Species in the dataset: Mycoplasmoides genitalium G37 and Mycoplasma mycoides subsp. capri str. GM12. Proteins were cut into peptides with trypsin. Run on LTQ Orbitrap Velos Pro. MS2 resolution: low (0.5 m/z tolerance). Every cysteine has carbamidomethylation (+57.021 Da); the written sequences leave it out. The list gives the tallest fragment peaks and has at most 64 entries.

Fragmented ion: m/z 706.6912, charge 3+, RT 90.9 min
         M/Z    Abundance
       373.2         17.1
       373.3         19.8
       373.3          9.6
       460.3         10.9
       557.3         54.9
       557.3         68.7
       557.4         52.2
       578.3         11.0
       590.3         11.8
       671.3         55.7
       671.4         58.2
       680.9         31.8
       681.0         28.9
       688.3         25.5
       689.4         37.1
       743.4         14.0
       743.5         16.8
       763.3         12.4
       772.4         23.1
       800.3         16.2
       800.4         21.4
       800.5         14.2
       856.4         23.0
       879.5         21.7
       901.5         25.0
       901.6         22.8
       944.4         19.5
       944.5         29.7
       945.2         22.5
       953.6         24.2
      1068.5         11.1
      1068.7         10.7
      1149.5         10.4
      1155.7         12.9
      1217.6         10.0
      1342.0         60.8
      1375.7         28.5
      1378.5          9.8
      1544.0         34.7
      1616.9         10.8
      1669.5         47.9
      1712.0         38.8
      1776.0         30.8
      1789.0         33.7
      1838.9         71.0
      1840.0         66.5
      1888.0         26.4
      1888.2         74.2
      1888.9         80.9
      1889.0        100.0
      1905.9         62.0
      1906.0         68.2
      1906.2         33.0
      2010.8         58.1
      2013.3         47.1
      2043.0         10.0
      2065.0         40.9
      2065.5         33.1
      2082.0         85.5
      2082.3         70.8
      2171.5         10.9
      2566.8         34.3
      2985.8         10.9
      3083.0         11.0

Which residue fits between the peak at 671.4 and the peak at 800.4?
The separation is 129.0, consistent with glutamate (E) at residue mass 129.0.

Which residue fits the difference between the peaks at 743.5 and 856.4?
They sit 112.9 apart, and that matches leucine or isoleucine (L/I) (residue mass 113.1).

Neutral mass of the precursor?
From (m/z − 1.00728) × 3 we get 2117.052 Da.

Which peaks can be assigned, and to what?
373.3 (y(3)+) | 460.3 (y(4)+) | 557.3 (y(5)+) | 671.4 (y(6)+) | 688.3 (y(12)++) | 743.5 (b(7)+) | 772.4 (b(14)-H2O++) | 800.4 (y(7)+) | 856.4 (b(8)+) | 901.5 (y(8)+) | 944.5 (y(17)-H2O++) | 953.6 (y(17)++) | 1068.5 (b(10)-H2O+) | 1217.6 (b(11)+) | 1375.7 (y(12)+) | 1616.9 (y(14)-H2O+) | 1888.0 (y(17)-H2O+) | 1906.0 (y(17)+)

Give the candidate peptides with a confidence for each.
VIVATQMLETMTENPSPTR
Estimated confidence: 0.99
Close rivals: none found

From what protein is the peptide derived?
Pyruvate kinase (pyk, A0AAE2JT26, Mycoplasma mycoides), residues 285 to 303.